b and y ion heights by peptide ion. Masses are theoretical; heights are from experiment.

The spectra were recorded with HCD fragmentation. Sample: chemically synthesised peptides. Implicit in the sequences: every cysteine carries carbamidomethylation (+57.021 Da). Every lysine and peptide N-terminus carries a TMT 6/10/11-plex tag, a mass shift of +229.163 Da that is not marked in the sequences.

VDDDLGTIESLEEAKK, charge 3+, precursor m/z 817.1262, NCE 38
329.239/0.36 (b1)
367.270/0.10 (y2^2)
376.276/0.96 (y1)
402.789/0.40 (y3^2)
444.266/0.52 (b2)
467.310/0.36 (y4^2)
531.832/0.17 (y5^2)
559.292/0.64 (b3)
588.374/0.20 (y6^2)
631.890/0.37 (y7^2)
674.319/1.00 (b4)
696.411/0.17 (y8^2)
733.534/0.21 (y2)
752.953/0.13 (y9^2)
787.404/0.38 (b5)
803.477/0.08 (y10^2)
804.571/0.26 (y3)
831.988/0.23 (y11^2)
844.425/0.31 (b6)
888.530/0.34 (y12^2)
933.613/0.23 (y4)
945.473/0.45 (b7)
946.043/0.18 (y13^2)
1003.557/0.12 (y14^2)
1037.551/0.10 (b15^2)
1058.557/0.15 (b8)
1061.070/0.15 (y15^2)
1062.656/0.25 (y5)
1175.740/0.09 (y6)
1187.599/0.20 (b9)
1262.772/0.22 (y7)
1274.631/0.06 (b10)
1391.815/0.19 (y8)

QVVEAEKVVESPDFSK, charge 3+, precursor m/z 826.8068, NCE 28
358.229/0.30 (b1)
376.276/0.14 (y1)
411.732/0.04 (y5^2)
457.297/0.21 (b2)
463.308/0.09 (y2)
556.366/0.12 (b3)
610.376/0.56 (y3)
621.877/0.33 (b7^2)
671.411/0.69 (b8^2)
685.408/0.17 (b4)
720.945/0.70 (b9^2)
756.445/0.05 (b5)
785.466/1.00 (b10^2)
797.466/0.28 (y10^2)
822.456/0.54 (y5)
828.982/0.69 (b11^2)
861.988/0.05 (y11^2)
885.488/0.12 (b6)
897.506/0.20 (y12^2)
909.488/0.36 (y6)
935.022/0.41 (b13^2)
962.027/0.10 (y13^2)
1011.562/0.14 (y14^2)
1038.531/0.17 (y7)
1061.096/0.21 (y15^2)
1137.599/0.07 (y8)

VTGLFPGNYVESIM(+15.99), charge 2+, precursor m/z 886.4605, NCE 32
166.053/0.55 (y1)
279.137/0.23 (y2)
329.239/0.06 (b1)
366.169/0.08 (y3)
430.286/0.03 (b2)
487.308/0.06 (b3)
495.212/0.03 (y4)
594.280/0.02 (y5)
600.392/0.31 (b4)
747.460/1.00 (b5)
901.534/0.06 (b7)
1015.577/0.22 (b8)
1025.461/0.03 (y9)
1178.641/0.16 (b9)
1277.709/0.07 (b10)
1406.752/0.06 (b11)
1493.784/0.02 (b12)

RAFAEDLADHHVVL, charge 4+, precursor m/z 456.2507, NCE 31
132.102/0.20 (y1)
229.158/0.02 (b2^2)
231.170/0.07 (y2)
338.211/0.01 (b4^2)
402.732/0.04 (b5^2)
452.568/0.08 (b10^3)
460.245/0.49 (b6^2)
467.298/0.01 (y4)
498.255/0.86 (b11^3)
516.787/0.16 (b7^2)
531.277/0.27 (b12^3)
552.306/0.04 (b8^2)
564.300/0.05 (b13^3)
604.357/0.01 (y5)
609.819/0.77 (b9^2)
678.349/1.00 (b10^2)
719.383/0.02 (y6)
746.878/0.02 (b11^2)
919.484/0.01 (b6)
1218.611/0.08 (y11)

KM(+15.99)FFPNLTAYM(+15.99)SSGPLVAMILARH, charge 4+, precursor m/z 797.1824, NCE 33
156.077/0.98 (y1)
383.215/0.13 (y3)
496.299/0.26 (y4)
514.804/0.11 (b4^2)
560.837/0.20 (y10^2)
587.428/0.11 (b1)
609.383/0.18 (y5)
620.352/0.17 (b6^2)
676.894/0.24 (b7^2)
727.418/0.33 (b8^2)
740.424/0.39 (y6)
762.936/1.00 (b9^2)
811.461/0.65 (y7)
844.468/0.53 (b10^2)
910.529/0.41 (y8)
917.985/0.24 (b11^2)
961.501/0.17 (b12^2)
1005.017/0.12 (b13^2)
1033.528/0.27 (b14^2)
1120.666/0.26 (y10)
1177.687/0.15 (y11)

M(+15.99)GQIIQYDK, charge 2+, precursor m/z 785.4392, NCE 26
376.276/1.00 (y1)
377.206/0.17 (b1)
491.303/0.10 (y2)
562.286/0.06 (b3)
654.366/0.14 (y3)
675.370/0.17 (b4)
782.425/0.22 (y4)
788.454/0.26 (b5)
895.509/0.21 (y5)
916.512/0.11 (b6)
1008.593/0.09 (y6)
1079.576/0.08 (b7)
1193.673/0.19 (y8)
1194.603/0.58 (b8)

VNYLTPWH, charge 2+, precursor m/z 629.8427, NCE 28
156.077/1.00 (y1)
329.239/0.04 (b1)
342.156/0.09 (y2)
439.209/0.56 (y3)
540.257/0.07 (y4)
606.345/0.07 (b3)
719.429/0.15 (b4)
816.404/0.03 (y6)
820.477/0.64 (b5)
1103.609/0.30 (b7)

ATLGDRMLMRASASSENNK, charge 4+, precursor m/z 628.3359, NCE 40
301.207/0.40 (b1)
376.276/1.00 (y1)
402.255/0.40 (b2)
422.248/0.29 (b6^2)
458.923/0.16 (b10^3)
487.768/0.08 (b7^2)
490.319/0.65 (y2)
515.339/0.24 (b3)
533.272/0.05 (y8^2)
535.292/0.03 (b13^3)
544.310/0.29 (b8^2)
564.303/0.05 (b14^3)
572.361/0.21 (b4)
604.362/0.66 (y3)
608.652/0.39 (y14^3)
609.830/0.27 (b9^2)
636.327/0.13 (b16^3)
674.342/0.16 (b17^3)
687.387/0.77 (b5)
712.362/0.16 (y11^2)
723.400/0.06 (b11^2)
733.404/0.23 (y4)
737.379/0.06 (y18^3)
768.904/0.08 (y12^2)
802.434/0.10 (b13^2)
820.436/0.19 (y5)
834.424/0.32 (y13^2)
907.468/0.15 (y6)
953.987/0.13 (b16^2)
998.499/0.10 (y16^2)
1065.537/0.06 (y8)

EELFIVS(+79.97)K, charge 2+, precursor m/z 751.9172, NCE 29
359.213/0.24 (b1)
376.276/1.00 (y1)
488.255/0.37 (b2)
543.274/0.10 (y2)
601.339/0.53 (b3)
748.408/0.55 (b4)
861.492/0.42 (b5)
902.495/0.07 (y5)
960.560/0.21 (b6)